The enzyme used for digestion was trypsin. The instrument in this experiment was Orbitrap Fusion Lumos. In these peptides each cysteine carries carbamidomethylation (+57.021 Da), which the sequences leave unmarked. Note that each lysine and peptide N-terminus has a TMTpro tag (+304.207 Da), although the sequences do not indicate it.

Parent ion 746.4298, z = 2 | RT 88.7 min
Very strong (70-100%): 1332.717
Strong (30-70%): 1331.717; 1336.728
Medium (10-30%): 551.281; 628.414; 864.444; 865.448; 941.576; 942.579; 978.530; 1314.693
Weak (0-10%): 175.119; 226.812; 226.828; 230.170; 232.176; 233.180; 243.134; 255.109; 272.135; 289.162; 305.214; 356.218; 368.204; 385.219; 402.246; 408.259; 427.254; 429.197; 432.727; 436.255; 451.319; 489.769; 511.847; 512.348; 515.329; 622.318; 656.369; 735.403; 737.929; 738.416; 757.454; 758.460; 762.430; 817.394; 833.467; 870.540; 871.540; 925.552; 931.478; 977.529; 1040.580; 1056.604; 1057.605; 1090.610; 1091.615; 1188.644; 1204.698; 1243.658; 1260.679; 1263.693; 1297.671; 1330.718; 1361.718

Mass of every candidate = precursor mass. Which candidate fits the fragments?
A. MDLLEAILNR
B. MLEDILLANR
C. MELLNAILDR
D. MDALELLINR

(D)

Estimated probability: 0.99
Fragment ions:
175.119 → y1+
289.162 → y2+
402.246 → y3+
515.329 → y4+
628.414 → y5+
757.454 → y6+
870.540 → y7+
941.576 → y8+
1056.604 → y9+
436.255 → b1+
551.281 → b2+
622.318 → b3+
735.403 → b4+
864.444 → b5+
977.529 → b6+
1090.610 → b7+
272.135 → y2-NH3+
385.219 → y3-NH3+
408.259 → a1+
356.218 → LEL internal
427.254 → ALEL internal
429.197 → DALE internal
305.214 → intact tag
865.448 → b5+ isotope